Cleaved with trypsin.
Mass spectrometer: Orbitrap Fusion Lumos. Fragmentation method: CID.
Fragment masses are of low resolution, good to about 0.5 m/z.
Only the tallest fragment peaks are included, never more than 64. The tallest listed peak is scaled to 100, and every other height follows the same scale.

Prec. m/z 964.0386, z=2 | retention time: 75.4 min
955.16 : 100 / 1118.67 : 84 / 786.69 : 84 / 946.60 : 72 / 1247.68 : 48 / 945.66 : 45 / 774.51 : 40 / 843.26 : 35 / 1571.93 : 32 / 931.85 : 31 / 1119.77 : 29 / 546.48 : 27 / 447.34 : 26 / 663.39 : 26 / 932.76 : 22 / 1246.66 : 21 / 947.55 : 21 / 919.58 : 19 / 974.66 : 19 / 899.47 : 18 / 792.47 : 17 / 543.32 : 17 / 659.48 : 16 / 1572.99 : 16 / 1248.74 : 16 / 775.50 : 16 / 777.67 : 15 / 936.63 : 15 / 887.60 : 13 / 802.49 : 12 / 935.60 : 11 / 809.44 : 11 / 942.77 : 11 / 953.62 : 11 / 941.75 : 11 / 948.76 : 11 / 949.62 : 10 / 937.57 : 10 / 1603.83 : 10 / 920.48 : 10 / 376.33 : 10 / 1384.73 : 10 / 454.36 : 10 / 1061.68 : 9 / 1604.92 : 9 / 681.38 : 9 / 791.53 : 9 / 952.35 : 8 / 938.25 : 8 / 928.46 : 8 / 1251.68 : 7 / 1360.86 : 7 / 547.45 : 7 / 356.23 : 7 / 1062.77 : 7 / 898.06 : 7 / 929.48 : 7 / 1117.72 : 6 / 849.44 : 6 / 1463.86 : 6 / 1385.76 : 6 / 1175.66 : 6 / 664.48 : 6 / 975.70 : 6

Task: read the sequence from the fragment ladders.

The neutral mass calculated from the precursor m/z 964.0386 and charge 2+ is 1926.063 Da.

The y series is read from the C-terminus and starts from water plus a proton (19.018):
y1 376.33: +357.31 = K(+229.16)
y2 447.34: +71.01 = A
y3 546.48: +99.14 = V
y4 659.48: +113.00 = L/I
y5 774.51: +115.03 = D
y6 887.60: +113.09 = L/I
y7 974.66: +87.06 = S
y8 1061.68: +87.02 = S
y9 1118.67: +56.99 = G
y10 1247.68: +129.01 = E
y11 1360.86: +113.18 = L/I
y13 1571.93: +211.07 = perhaps N + P (order unknown)
From the last y ion to the whole peptide (MH+): 355.14 = unidentified residues

b series (read from the N-terminus; start 1.007, a proton):
b(n) 356.23: +355.22 = unidentified residues
b(n) 809.44: +453.21 = unidentified residues
b(n) 953.62: +144.18 = perhaps G + S (order unknown)

Combined: <355.22><211.07>LEGSSLDLVAK(tmt). These steps give only the mass of each gap. L stands for leucine or isoleucine, which have the same mass.

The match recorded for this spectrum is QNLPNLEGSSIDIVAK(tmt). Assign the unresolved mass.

355.22: QNL, 355.186 by calculation
211.07: PN, 211.096 by calculation
Its calculated mass is 1926.062 Da, and the precursor gives 1926.063.

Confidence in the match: almost certain
Peak assignments: p-H2O++ 955.16 | y9+ 1118.67 | y13++ 786.69 | y10+ 1247.68 | y5+ 774.51 | y14++ 843.26 | y13+ 1571.93 | y9+ isotope 1119.77 | y3+ 546.48 | y2+ 447.34 | b6-NH3+ 663.39 | y7+ 974.66 | b7-NH3+ 792.47 | y4+ 659.48 | y13+ isotope 1572.99 | y10+ isotope 1248.74 | y5+ isotope 775.50 | y6+ 887.60 | b7+ 809.44 | b9+ 953.62 | y1+ 376.33 | y8+ 1061.68 | y11++ 681.38 | b7-H2O+ 791.53 | b12-NH3+ 1251.68 | y11+ 1360.86 | y3+ isotope 547.45 | b3+ 356.23 | y8+ isotope 1062.77 | b8-NH3+ 849.44 | b14-NH3+ 1463.86 | b6-NH3+ isotope 664.48 | y7+ isotope 975.70